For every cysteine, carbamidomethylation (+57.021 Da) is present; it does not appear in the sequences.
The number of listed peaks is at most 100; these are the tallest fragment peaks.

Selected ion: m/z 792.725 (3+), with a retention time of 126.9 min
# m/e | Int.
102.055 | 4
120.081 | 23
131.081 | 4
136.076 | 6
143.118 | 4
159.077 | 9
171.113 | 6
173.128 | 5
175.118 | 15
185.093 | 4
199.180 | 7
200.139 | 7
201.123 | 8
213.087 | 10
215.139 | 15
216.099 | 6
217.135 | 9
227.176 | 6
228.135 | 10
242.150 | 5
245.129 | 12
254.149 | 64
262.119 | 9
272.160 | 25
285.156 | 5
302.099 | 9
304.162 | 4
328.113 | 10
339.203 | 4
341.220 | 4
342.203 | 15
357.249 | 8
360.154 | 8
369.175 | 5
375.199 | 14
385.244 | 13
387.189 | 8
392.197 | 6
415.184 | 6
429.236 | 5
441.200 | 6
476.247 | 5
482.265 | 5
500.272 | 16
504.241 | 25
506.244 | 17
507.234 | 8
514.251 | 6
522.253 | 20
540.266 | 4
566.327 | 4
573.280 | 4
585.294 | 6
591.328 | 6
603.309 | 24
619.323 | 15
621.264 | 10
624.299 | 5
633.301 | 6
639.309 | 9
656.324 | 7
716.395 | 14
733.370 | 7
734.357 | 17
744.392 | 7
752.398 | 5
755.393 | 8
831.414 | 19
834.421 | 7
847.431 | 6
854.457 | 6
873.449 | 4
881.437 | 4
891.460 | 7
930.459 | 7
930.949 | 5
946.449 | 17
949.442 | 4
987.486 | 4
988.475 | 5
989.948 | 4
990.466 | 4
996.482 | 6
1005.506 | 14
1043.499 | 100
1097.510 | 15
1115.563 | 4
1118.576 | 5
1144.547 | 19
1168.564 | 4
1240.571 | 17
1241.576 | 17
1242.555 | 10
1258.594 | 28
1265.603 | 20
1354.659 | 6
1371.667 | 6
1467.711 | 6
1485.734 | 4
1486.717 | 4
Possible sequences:
#1 ASLLDPFFNINTPDDLVEAER 99%
Molecular formula: C106H162N26O36
Calculated monoisotopic mass: 2375.1645 Da
Explained intensity: 72%
Backbone bonds with an ion: 18 of 20
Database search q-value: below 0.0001
Measured neutral mass: 2375.153 Da
Residues the ladder does not order: A1-S2, P6-F7
What each peak is: 175.12 y1 | 304.16 y2 | 375.20 y3 | 504.24 y4 | 603.31 y5 | 716.40 y6 | 831.41 y7 | 946.45 y8 | 1043.50 y9 | 522.25 y9^2 | 1144.55 y10 | 1258.59 y11 | 1371.67 y12 | 159.08 b2 | 272.16 b3 | 385.24 b4 | 500.27 b5 | 744.39 b7 | 891.46 b8 | 1005.51 b9 | 585.29 y5-H2O | 1240.57 y11-H2O | 1241.58 y11-NH3 | 1354.66 y12-NH3 | 1467.71 y13-H2O | 734.36 y13-H2O^2 | 254.15 b3-H2O | 482.27 b5-H2O | 873.45 b8-H2O | 987.49 b9-H2O | 988.48 b9-NH3 | 131.08 a2 | 357.25 a4 | 173.13 internal-SL-CO | 185.09 internal-DP-CO | 199.18 internal-LL-CO | 200.14 internal-NI-CO | 201.12 internal-SL | 213.09 internal-DP | 216.10 internal-NT | 217.14 internal-PF-CO | 227.18 internal-LL | 228.14 internal-NI | 245.13 internal-PF | 262.12 internal-FN | 328.11 internal-PDD | 342.20 internal-LLD | 360.15 internal-DPF | 392.20 internal-PFF | 429.24 internal-SLLD | 441.20 internal-PDDL | 540.27 internal-PDDLV | 619.32 internal-PFFNI | 733.37 internal-PFFNIN | 102.06 imm. E | 120.08 imm. F

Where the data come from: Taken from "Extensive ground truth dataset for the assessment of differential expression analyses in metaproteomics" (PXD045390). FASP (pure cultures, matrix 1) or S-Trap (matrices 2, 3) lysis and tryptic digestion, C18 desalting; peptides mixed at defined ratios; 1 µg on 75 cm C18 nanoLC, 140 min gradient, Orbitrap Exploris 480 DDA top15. Protein digestion was performed with trypsin. Fragmentation was carried out by HCD, with Orbitrap Exploris 480 as the instrument.